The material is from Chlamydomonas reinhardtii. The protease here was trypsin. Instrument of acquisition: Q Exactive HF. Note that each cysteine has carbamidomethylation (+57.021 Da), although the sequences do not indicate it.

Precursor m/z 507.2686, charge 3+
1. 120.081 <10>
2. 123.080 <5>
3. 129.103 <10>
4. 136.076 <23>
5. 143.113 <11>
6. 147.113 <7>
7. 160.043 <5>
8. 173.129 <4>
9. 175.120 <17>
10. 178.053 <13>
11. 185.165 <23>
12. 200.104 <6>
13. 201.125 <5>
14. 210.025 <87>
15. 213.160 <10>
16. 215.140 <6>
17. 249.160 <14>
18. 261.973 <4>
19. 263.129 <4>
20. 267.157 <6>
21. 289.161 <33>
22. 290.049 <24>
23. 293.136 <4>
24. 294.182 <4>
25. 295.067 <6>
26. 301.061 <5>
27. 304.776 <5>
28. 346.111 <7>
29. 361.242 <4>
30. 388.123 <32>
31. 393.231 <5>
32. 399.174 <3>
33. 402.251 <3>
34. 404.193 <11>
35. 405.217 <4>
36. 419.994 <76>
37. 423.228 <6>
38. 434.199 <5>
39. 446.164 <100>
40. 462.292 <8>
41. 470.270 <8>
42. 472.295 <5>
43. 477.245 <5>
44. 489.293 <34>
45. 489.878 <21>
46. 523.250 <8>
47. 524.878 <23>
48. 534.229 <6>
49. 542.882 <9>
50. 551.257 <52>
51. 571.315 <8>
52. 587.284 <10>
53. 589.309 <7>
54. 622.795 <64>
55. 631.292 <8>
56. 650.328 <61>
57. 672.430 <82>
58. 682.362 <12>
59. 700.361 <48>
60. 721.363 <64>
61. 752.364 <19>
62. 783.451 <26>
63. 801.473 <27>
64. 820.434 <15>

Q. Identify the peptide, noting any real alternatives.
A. GGKSAGLEVAVFDNR
Estimated probability: 99%
Close rivals: none close

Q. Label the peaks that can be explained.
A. imm(F) = 120.081; y1 = 175.120; y2 = 289.161; y3 = 404.193; y4-NH3 = 534.229; y4 = 551.257; b7 = 571.315; y5 = 650.328; b8-H2O = 682.362; b8 = 700.361; y6 = 721.363; y7 = 820.434